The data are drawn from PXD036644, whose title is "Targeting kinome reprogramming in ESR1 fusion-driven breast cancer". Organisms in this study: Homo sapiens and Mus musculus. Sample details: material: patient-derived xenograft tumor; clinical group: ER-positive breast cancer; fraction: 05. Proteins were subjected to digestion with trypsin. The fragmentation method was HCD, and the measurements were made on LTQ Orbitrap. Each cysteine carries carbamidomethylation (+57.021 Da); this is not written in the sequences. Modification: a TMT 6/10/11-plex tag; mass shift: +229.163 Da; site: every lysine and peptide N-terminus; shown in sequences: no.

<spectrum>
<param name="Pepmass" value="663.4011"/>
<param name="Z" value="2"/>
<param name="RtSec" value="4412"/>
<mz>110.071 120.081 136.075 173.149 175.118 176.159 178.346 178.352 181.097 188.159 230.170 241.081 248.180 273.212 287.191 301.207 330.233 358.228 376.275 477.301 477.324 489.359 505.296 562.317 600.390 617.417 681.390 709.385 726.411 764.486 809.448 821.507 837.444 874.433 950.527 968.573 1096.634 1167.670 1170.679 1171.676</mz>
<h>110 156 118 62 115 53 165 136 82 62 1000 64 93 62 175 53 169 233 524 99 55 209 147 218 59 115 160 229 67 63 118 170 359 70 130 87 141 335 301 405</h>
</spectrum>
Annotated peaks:
y(1) +K: 376.275
y(2) +L: 489.359
y(3) +Q: 617.417
y(4) +F: 764.486
y(5) +G: 821.507
y(6) +F: 968.573
b(1) +G: 287.191
b(2) +A: 358.228
b(3) +F: 505.296
b(4) +G: 562.317
b(5) +F: 709.385
b(6) +Q: 837.444
b(7) +L: 950.527
y(3)-NH3: 600.390
a(2): 330.233
a(3): 477.301
a(5): 681.390
a(6): 809.448
Imm-F: 120.081
whole tag: 230.170
Call: GAFGFQLK
Assignment confidence: confident, 99%
Also possible: none found
Chemical formula: C58[13C]8H102N12[15N]2O14 | Calculated monoisotopic mass: 1324.7909 Da | Error: -2.5 ppm | Explained intensity: 63% | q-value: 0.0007 | Cleavage: one end was not made by the enzyme